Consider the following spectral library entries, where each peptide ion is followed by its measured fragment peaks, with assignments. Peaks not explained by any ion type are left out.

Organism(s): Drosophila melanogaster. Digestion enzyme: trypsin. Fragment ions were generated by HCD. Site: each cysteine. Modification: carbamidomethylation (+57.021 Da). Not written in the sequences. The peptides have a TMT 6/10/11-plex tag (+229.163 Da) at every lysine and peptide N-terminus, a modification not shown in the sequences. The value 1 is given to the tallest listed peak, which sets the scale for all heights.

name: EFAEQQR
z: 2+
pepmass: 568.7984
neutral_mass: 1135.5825
peaks:
  101.071: 0.239  # imm Q
  102.055: 0.160  # imm E
  112.087: 0.128  # imm R-17
  120.081: 0.283  # imm F
  157.109: 0.065  # y1-18
  158.093: 0.399  # y1-17
  173.092: 0.076  # internal-AE-28
  175.119: 1.000  # y1
  191.118: 0.158  # internal-FA-28
  201.087: 0.273  # internal-AE
  219.113: 0.202  # internal-FA
  230.170: 0.808  # tag ion
  240.098: 0.498  # internal-EQ-18
  257.125: 0.114  # internal-QQ
  258.109: 0.126  # internal-EQ
  286.151: 0.198  # y2-17
  303.178: 0.117  # y2
  329.145: 0.082  # internal-AEQ
  331.217: 0.361  # a1
  348.156: 0.213  # internal-FAE
  359.212: 0.818  # b1
  413.225: 0.071  # y3-18
  414.209: 0.087  # y3-17
  431.236: 0.377  # y3
  478.286: 0.303  # a2
  506.281: 0.843  # b2
  549.324: 0.218  # a3
  577.319: 0.889  # b3
  631.317: 0.133  # y5
  678.366: 0.230  # a4
  706.362: 0.568  # b4
  778.384: 0.283  # y6
  834.420: 0.107  # b5
Certainty: 0.99

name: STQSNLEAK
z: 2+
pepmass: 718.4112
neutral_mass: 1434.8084
peaks:
  230.170: 1.000  # tag ion
  289.208: 0.098  # a1
  317.203: 0.152  # b1
  376.277: 0.376  # y1
  418.250: 0.123  # b2
  447.314: 0.282  # y2
  546.310: 0.147  # b3
  576.357: 0.167  # y3
  633.342: 0.090  # b4
  689.441: 0.095  # y4
  709.409: 0.101  # precursor-18^2
  747.385: 0.241  # b5
  803.484: 0.083  # y5
  832.477: 0.062  # a6
  860.470: 0.150  # b6
  890.518: 0.133  # y6
  989.512: 0.225  # b7
  1018.578: 0.060  # y7
  1060.551: 0.109  # b8
  1119.624: 0.064  # y8
Certainty: 0.99

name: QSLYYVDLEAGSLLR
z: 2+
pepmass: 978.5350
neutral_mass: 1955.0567
peaks:
  112.087: 0.069  # imm R-17
  136.076: 0.286  # imm Y
  158.093: 0.152  # y1-17
  175.119: 1.000  # y1
  201.124: 0.122  # internal-SL
  229.119: 0.076  # internal-DL
  230.171: 0.981  # tag ion
  271.177: 0.202  # y2-17
  330.234: 0.468  # a1
  358.162: 0.088  # internal-DLE
  358.230: 0.767  # b1
  364.187: 0.089  # internal-SLY
  378.167: 0.154  # internal-YVD
  384.261: 0.080  # y3-17
  417.267: 0.239  # a2
  427.252: 0.090  # b2-18
  445.262: 0.793  # b2
  530.351: 0.265  # a3
  540.336: 0.101  # b3-18
  545.342: 0.069  # y5
  558.346: 0.584  # b3
  616.379: 0.512  # y6
  693.415: 0.160  # a4
  721.410: 0.695  # b4
  856.479: 0.078  # a5
  858.506: 0.910  # y8
  884.474: 0.446  # b5
  970.033: 0.073  # precursor-17^2
  970.527: 0.112  # precursor-17^2 isotope
  973.532: 0.160  # y9
  974.537: 0.176  # y9 isotope
  983.544: 0.181  # b6
  1072.605: 0.122  # y10
  1073.604: 0.138  # y10 isotope
  1098.570: 0.458  # b7
  1099.573: 0.605  # b7 isotope
  1235.667: 0.174  # y11
  1340.697: 0.088  # b9
  1341.701: 0.107  # b9 isotope
  1398.732: 0.152  # y12
  1598.849: 0.134  # y14
Certainty: 0.99

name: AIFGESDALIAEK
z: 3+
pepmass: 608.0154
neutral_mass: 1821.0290
peaks:
  120.081: 0.398  # imm F
  157.134: 0.099  # internal-AL-28
  185.129: 0.086  # internal-AL
  187.072: 0.211  # internal-GE
  203.067: 0.149  # internal-SD
  230.171: 0.869  # tag ion
  301.208: 0.258  # b1
  376.276: 0.499  # y1
  386.298: 0.086  # a2
  414.292: 0.616  # b2
  487.309: 0.099  # y2-18
  505.320: 0.492  # y2
  558.347: 0.195  # y3-18
  561.362: 0.420  # b3
  576.357: 1.000  # y3
  618.382: 0.340  # b4
  689.441: 0.335  # y4
  747.426: 0.265  # b5
  949.485: 0.787  # b7
  970.578: 0.078  # y7-18
  1020.524: 0.358  # b8
  1021.526: 0.419  # b8 isotope
  1133.608: 0.077  # b9
Certainty: 0.99

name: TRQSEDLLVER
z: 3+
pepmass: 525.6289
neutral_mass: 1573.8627
peaks:
  112.087: 0.129  # imm R-17
  158.093: 0.209  # y1-17
  175.120: 0.777  # y1
  201.124: 0.107  # internal-DL-28
  229.119: 0.066  # internal-DL
  230.171: 0.367  # tag ion
  244.164: 0.154  # b2^2
  287.136: 0.067  # y2-17
  304.163: 0.071  # y2
  331.219: 0.051  # b1
  386.205: 0.058  # y3-17
  403.231: 0.146  # y3
  416.232: 0.069  # b5^2
  464.740: 0.047  # b6-18^2
  470.294: 0.091  # b2-17
  473.745: 1.000  # b6^2
  516.317: 0.223  # y4
  530.287: 0.318  # b7^2
  586.830: 0.128  # b8^2
  598.351: 0.099  # b3-17
  629.400: 0.295  # y5
  744.427: 0.138  # y6
  929.458: 0.126  # b6-17
  946.485: 0.127  # b6
  960.504: 0.085  # y8
  1059.572: 0.093  # b7
  1172.652: 0.054  # b8
Certainty: 0.99

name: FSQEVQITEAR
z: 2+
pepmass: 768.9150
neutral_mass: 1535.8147
peaks:
  101.071: 0.128  # imm Q
  112.087: 0.071  # imm R-17
  120.081: 0.204  # imm F
  158.092: 0.228  # y1-17
  175.119: 0.515  # y1
  229.130: 0.066  # y2-17
  230.170: 1.000  # tag ion
  246.156: 0.582  # y2
  345.140: 0.177  # internal-SQE
  349.243: 0.128  # a1
  377.238: 0.184  # b1
  464.271: 0.152  # b2
  564.336: 0.077  # a3
  574.318: 0.076  # b3-18
  589.331: 0.068  # y5
  592.329: 0.229  # b3
  693.377: 0.154  # a4
  721.372: 0.713  # b4
  816.458: 0.066  # y7
  820.440: 0.218  # b5
  945.498: 0.081  # y8
  948.500: 0.164  # b6
Certainty: 0.99